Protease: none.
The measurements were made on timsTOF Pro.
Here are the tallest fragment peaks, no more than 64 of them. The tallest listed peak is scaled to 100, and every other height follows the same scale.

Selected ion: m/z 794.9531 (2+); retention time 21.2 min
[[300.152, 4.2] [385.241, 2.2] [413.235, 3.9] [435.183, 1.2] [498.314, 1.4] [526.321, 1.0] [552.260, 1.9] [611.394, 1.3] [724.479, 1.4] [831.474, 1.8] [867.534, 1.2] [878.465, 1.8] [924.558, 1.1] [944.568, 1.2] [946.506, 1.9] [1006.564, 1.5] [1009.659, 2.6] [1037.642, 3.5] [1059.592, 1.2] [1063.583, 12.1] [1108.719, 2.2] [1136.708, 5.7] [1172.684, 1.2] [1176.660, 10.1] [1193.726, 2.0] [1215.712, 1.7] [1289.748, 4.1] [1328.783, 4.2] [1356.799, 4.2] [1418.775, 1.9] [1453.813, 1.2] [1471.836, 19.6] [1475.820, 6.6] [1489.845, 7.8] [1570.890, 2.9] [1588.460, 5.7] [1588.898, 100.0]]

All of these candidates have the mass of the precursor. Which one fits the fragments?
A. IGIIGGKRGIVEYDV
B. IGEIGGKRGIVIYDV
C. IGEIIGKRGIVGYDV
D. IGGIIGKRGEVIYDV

The answer is C, IGEIIGKRGIVGYDV.

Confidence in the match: very strong
Explained peaks: b3 300.152; a4 385.241; b4 413.235; y4-H2O 435.183; b5 526.321; y5 552.260; b8 867.534; y8 878.465; b9 924.558; y9 1006.564; b10 1037.642; y10 1063.583; a11 1108.719; b11 1136.708; y11 1176.660; b12 1193.726; y12 1289.748; b13 1356.799; y13 1418.775; b14-H2O 1453.813; b14 1471.836; y14 1475.820; parent 1588.898